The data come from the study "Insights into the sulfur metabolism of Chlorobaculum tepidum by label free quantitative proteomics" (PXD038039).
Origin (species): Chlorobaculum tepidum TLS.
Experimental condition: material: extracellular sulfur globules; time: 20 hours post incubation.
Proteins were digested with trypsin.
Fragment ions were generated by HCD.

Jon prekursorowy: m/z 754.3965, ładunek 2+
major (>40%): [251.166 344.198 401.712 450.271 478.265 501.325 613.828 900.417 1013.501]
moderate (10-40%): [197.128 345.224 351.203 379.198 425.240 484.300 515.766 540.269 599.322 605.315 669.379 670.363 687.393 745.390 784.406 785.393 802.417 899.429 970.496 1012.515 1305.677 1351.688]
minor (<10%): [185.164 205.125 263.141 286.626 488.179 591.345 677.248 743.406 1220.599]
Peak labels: 501.325: y_4, 687.393: y_6, 802.417: y_7, 401.712: y_7 2+, 515.766: y_9 2+, 613.828: y_11 2+, 379.198: b_4, 478.265: b_5, 591.345: b_6, 1220.599: b_12, 484.300: y_4-NH3, 599.322: y_5-NH3, 669.379: y_6-H2O, 784.406: y_7-H2O, 785.393: y_7-NH3, 899.429: y_8-H2O, 900.417: y_8-NH3, 1012.515: y_9-H2O, 1013.501: y_9-NH3, 605.315: y_11-NH3 2+, 351.203: a_4, 450.271: a_5, 745.390: prec-H2O 2+, 197.128: internal PV, 425.240: internal PVLD, 540.269: internal PVLDD
First choice: (-17.03)-QGLPVLDDADGRLR - 99%
PTMs: cyclisation to pyroglutamate on the N-terminus; Formula: C64H106N20O22; Precursor mass error: -0.4 ppm; Share of listed intensity explained: 74%; Taxon: Chlorobaculum tepidum; Observed mass: 1506.778 Da; Residues whose order the peaks leave open: Q1-L3, A9-D10, G11-R12, L13-R14